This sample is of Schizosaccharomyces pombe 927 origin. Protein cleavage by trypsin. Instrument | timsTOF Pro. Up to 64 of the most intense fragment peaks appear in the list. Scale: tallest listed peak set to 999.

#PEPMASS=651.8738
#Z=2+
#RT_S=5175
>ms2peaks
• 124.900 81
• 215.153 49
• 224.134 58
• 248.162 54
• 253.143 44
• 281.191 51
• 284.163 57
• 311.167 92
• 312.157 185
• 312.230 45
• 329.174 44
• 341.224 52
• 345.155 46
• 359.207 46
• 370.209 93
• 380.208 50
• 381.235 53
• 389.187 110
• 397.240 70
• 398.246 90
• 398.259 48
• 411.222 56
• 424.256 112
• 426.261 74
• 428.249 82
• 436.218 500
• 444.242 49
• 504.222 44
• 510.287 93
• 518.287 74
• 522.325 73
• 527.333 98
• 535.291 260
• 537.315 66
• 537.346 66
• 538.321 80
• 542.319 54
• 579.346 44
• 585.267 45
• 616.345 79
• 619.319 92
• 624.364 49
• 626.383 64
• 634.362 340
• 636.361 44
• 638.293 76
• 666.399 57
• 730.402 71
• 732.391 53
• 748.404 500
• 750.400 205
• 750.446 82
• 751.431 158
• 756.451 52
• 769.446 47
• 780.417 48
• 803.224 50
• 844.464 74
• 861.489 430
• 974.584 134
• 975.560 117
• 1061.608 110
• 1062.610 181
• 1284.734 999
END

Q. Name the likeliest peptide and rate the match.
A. QLSLLNVVGMTK (prob. 0.99)

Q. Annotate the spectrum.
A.
y2: 248.16
b3-NH3: 312.16
internal NVVG: 370.21
internal VGMT: 389.19
b4-H2O: 424.26
internal SLLN: 428.25
y5: 535.29
b5-H2O: 537.35
b5-NH3: 538.32
y6-H2O: 616.35
y6: 634.36
y7-H2O: 730.40
y7: 748.40
b7-NH3: 751.43
y8-NH3: 844.46
y8: 861.49
y10: 1061.61

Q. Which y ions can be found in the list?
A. y2, y5, y6, y7, y8 and y10.

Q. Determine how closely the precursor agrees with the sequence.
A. Calculation gives m/z 651.8761, hence an error of -3.6 ppm.

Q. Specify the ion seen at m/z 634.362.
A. The ion observed at m/z 634.362 is y6. It represents the last 6 residues (VVGMTK), charge 1+.

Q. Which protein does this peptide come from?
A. Vacuolar calcium ion transporter (vcx1, O59768), residues 43 to 54.